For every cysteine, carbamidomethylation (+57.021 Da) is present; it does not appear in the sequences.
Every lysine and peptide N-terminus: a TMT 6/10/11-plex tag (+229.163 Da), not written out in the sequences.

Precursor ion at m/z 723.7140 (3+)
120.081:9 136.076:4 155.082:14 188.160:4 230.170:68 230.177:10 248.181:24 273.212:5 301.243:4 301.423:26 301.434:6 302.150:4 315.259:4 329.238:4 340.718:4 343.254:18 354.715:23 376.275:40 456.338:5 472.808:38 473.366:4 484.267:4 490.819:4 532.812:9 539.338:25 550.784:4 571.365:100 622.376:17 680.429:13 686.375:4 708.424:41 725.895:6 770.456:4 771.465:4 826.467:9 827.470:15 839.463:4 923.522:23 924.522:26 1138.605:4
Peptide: LLDHMQNTPGFM(+15.99)YK
Certainty: 99%
Other contenders: none
Chemical formula: C92[13C]8H155N21[15N]2O26S2
Theoretical neutral mass: 2168.1164 Da
Precursor error: +1.7 ppm
Matched intensity: 72%
Cleavages seen: 9 of 13
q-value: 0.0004
Protein: ATP-dependent RNA helicase DDX18 (Ddx18, Q8K363)
Neutral mass: 2168.120 Da
Residues the ladder does not order: N7-F11
Fragment ions:
y1: 376.275
y2: 539.338
y3: 686.375
b1: 343.254
b2: 456.338
b3: 571.365
b4: 708.424
b4++: 354.715
b5: 839.463
b6++: 484.267
y3-CH4SO: 622.376
y5-CH4SO: 826.467
y6-CH4SO: 923.522
y8-CH4SO: 1138.605
a1: 315.259
a4: 680.429
PG internal: 155.082
PGF internal: 302.150
F immonium: 120.081
Y immonium: 136.076
tag ion: 230.170
y6-CH4SO iso1: 924.522

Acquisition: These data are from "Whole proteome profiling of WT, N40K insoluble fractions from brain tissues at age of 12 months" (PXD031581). The sample originates from Mus musculus. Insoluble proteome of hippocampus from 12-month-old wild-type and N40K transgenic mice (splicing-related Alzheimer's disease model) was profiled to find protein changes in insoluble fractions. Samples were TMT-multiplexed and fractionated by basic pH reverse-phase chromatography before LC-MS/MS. Experimental condition: run type: fraction series; material: hippocampus; time: 12 months of age; extract: RIPA-insoluble fraction (8 M urea, 2% SDS); tmt mix: wild type and N40K transgenic; fraction: 29. Protease used: trypsin. The fragmentation method was HCD, and the measurements were made on Q Exactive HF.